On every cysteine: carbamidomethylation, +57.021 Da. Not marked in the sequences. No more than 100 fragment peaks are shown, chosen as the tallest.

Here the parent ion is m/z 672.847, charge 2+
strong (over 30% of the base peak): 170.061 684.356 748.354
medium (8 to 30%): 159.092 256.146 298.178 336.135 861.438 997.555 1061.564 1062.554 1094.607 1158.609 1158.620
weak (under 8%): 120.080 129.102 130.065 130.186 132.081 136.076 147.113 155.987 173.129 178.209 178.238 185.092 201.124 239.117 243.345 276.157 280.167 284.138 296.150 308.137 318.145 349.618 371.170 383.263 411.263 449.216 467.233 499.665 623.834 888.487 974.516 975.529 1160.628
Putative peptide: WPSLIPEM(ox)VEK
Conf.: confident
Modifications: oxidation on M8 | Elemental formula: C62H97N13O18S | Calculated mass: 1343.6795 Da | Backbone bonds with an ion: 7 of 10 | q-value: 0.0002 | Residues whose order the peaks leave open: P6-V9
Ion assignments: y6 (748.35) | y6-CH4SO (684.36) | Imm-W (159.09) | y10 (1158.61) | y7 (861.44) | y9 (1061.56) | internal PSL (298.18) | a2 (256.15) | y10-CH4SO (1094.61) | y9-CH4SO (997.56) | y8 (974.52) | internal PSL-H2O (280.17) | internal SL (201.12) | y1 (147.11) | b3 (371.17) | internal PSLI (411.26) | y1-H2O (129.10) | y2 (276.16) | internal PS (185.09) | b2 (284.14) | internal SL-CO (173.13)

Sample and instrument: Organisms in this study: Spodoptera frugiperda and Trichoplusia ni. Sample conditions: strain: High Five; material: cells; extract: tryptic peptides, high pH reversed-phase prefractionated; method: MaxQuant Andromeda peak list, HCD FTMS. Digestion was done with trypsin. Fragments with a clear isotope pattern were recalculated as singly charged ions.